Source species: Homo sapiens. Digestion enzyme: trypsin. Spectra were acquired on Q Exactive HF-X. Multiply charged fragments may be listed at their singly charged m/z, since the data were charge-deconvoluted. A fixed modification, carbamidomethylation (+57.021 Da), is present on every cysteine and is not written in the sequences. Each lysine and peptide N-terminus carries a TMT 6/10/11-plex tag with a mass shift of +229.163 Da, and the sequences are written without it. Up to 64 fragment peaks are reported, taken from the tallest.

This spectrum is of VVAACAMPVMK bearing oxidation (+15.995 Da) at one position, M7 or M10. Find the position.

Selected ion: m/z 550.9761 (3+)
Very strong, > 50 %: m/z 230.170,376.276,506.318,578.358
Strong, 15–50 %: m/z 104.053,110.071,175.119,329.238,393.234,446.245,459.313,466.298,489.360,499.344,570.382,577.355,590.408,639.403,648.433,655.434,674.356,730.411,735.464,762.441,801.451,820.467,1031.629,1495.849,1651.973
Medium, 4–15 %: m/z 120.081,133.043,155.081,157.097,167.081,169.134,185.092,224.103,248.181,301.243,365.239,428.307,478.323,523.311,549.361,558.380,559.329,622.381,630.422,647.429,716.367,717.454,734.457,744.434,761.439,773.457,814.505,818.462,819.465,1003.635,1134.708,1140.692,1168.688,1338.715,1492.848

VVAACAMPVM[Oxidation]K, with M10 as the site. The fragment evidence, y2 at 523.311 and y3 at 622.381, agrees with M10 but not with M7.

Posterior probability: 99%
Matched peaks: imm. M (104.053), imm. C(cam) (133.043), whole tag (230.170), a1 (301.243), b1 (329.238), y1 (376.276), b2 (428.307), y2-CH4SO (459.313), b3 (499.344), y2 (523.311), y3-CH4SO (558.380), b4 (570.382), y3 (622.381), y4-CH4SO (655.434), b5 (730.411), a6 (773.457), b6 (801.451)